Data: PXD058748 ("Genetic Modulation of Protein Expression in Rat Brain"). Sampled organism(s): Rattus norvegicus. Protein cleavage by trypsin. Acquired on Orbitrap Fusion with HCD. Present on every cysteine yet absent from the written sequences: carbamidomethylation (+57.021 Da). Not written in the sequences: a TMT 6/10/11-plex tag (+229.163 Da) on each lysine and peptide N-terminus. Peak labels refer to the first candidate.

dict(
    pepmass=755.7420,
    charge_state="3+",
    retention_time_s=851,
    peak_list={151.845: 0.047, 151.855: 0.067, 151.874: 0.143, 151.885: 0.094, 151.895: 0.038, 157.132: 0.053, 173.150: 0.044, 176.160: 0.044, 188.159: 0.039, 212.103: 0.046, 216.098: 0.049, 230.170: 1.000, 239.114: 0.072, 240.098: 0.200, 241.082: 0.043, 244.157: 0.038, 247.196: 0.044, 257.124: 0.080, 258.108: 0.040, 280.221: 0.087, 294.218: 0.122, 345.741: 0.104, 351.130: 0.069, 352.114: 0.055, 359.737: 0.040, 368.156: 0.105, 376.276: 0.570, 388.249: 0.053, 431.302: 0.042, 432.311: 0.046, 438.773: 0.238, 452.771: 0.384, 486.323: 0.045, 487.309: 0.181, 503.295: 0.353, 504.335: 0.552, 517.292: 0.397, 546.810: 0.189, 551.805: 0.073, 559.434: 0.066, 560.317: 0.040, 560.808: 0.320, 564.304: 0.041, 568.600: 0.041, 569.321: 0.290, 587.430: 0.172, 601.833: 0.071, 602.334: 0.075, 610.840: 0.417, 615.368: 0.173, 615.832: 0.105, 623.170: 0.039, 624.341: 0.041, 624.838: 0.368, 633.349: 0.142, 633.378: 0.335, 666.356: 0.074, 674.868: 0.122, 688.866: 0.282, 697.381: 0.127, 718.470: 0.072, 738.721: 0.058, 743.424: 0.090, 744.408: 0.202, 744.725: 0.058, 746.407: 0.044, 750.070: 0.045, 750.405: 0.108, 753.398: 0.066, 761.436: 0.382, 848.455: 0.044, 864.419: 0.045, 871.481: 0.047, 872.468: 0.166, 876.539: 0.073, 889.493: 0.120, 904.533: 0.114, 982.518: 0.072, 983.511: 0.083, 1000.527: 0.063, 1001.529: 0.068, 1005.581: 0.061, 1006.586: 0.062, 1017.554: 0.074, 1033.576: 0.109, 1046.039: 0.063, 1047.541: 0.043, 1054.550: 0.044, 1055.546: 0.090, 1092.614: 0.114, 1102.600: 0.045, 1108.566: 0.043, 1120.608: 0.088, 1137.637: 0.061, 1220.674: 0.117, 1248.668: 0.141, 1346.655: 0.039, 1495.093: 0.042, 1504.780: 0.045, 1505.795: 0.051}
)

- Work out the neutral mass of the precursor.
  Multiplying (m/z − 1.00728) by 3 gives a neutral mass of 2264.204 Da.

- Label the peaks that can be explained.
  216.098 int. SQ, 230.170 tag ion, 240.098 int. QE-H2O, 244.157 y2-NH3²⁺, 257.124 int. QQ, 258.108 int. QE, 294.218 b1²⁺, 359.737 b2²⁺, 376.276 y1, 388.249 b3²⁺, 452.771 b4²⁺, 486.323 y2-H2O, 487.309 y2-NH3, 504.335 y2, 517.292 b5²⁺, 551.805 b6-H2O²⁺, 559.434 a1, 560.808 b6²⁺, 564.304 y7-H2O²⁺, 587.430 b1, 615.368 y3-H2O, 615.832 b7-H2O²⁺, 624.838 b7²⁺, 633.378 y3, 688.866 b8²⁺, 718.470 b2, 743.424 y4-H2O, 744.408 y4-NH3, 750.070 precursor-NH3³⁺, 750.405 precursor-NH3³⁺+i, 761.436 y4, 871.481 y5-H2O, 872.468 y5-NH3, 876.539 a4, 889.493 y5, 904.533 b4, 1000.527 y6-NH3, 1001.529 y6-NH3+i, 1005.581 a5, 1006.586 a5+i, 1017.554 y6, 1033.576 b5, 1092.614 a6, 1102.600 b6-H2O, 1120.608 b6, 1220.674 a7, 1248.668 b7, 1504.780 b9, 1505.795 b9+i

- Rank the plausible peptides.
  KMGEESQQQQEQK [high, 99%]

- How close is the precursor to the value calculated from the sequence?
  The calculated value is m/z 755.7419, and the resulting error is +0.1 ppm.

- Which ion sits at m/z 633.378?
  You are looking at y3 at m/z 633.378, which corresponds to the last 3 residues (EQK), charge 1+.

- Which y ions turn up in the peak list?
  y1, y2, y3, y4, y5 and y6.